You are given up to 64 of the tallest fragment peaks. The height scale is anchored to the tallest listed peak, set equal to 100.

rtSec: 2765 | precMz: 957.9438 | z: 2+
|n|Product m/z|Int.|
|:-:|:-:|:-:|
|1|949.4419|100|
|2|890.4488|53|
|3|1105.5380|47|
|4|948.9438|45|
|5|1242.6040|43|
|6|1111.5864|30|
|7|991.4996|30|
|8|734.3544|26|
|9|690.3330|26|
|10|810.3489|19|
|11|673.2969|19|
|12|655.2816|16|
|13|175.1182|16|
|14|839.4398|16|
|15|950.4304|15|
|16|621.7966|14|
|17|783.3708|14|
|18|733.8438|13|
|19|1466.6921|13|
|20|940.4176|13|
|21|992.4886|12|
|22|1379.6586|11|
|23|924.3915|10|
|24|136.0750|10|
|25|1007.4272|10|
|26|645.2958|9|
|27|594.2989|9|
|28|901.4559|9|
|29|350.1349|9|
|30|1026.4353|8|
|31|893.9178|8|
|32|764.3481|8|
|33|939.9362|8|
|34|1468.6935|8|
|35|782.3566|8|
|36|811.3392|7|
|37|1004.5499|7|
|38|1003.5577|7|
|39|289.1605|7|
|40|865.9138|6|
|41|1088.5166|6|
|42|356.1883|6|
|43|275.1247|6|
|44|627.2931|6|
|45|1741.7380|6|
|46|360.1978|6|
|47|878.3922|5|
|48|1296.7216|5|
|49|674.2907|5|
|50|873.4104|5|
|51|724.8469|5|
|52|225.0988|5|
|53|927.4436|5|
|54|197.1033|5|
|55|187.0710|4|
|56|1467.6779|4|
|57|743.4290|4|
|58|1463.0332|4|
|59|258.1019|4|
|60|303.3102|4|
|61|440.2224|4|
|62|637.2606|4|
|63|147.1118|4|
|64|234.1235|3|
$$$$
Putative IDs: {"EGYVSHHNTPAQSFANR": "very high, 99%"}
PTMs: none
Molecular formula: C82H119N27O27
Calculated mass: 1913.8769 Da
Intensity explained: 69%
Bonds covered: 12 of 16
Fragment ions: {"immonium Y": 136.08, "y1": 175.12, "b2": 187.07, "int. SH-CO": 197.10, "int. SH": 225.10, "int. HH": 275.12, "y2": 289.16, "b3": 350.13, "y3": 360.20, "y5": 594.30, "y11 2+": 621.80, "a6": 645.30, "b6-H2O": 655.28, "b6": 673.30, "y12 2+": 690.33, "y13-H2O 2+": 724.85, "y13 2+": 733.84, "a7": 782.36, "y14 2+": 783.37, "b7": 810.35, "y8-NH3": 873.41, "y8": 890.45, "b8": 924.39, "parent-H2O 2+": 948.94, "parent-NH3 2+": 949.44, "y9": 991.50, "b9-H2O": 1007.43, "y10-NH3": 1088.52, "y10": 1105.54, "y11": 1242.60, "y12": 1379.66, "y13": 1466.69}

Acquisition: Species listed for the study: Homo sapiens and Mus musculus. Proteins were proteolysed with trypsin. Source instrument: Q Exactive.